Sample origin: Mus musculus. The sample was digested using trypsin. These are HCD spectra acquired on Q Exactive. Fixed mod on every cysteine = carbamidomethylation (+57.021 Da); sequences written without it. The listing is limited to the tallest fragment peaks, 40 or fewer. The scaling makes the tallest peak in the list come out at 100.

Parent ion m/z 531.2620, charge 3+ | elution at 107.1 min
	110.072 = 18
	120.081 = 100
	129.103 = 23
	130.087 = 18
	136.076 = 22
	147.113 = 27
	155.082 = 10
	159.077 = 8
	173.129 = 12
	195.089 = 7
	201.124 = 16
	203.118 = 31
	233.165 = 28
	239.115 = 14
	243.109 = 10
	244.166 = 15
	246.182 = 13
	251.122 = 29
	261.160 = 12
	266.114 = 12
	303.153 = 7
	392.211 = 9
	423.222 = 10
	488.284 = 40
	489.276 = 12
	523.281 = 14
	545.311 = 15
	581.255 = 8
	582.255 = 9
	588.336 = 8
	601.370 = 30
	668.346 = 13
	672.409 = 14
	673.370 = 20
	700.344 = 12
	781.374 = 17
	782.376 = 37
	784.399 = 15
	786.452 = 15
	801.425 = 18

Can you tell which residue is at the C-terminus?
Lysine, i.e. K.

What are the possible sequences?
ASQQDFENALNQVK (confidence 0.99)

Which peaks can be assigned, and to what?
147.113 [y1 +K] | 246.182 [y2 +V] | 488.284 [y4 +NQ] | 601.370 [y5 +L] | 672.409 [y6 +A] | 786.452 [y7 +N] | 159.077 [b2 +AS] | 129.103 [y1-H2O] | 130.087 [y1-NH3] | 120.081 [F immonium]

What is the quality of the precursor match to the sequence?
Error +0.2 ppm vs. calculated m/z 531.2619.

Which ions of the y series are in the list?
y1, y2, y4, y5, y6 and y7.

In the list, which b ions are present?
b2.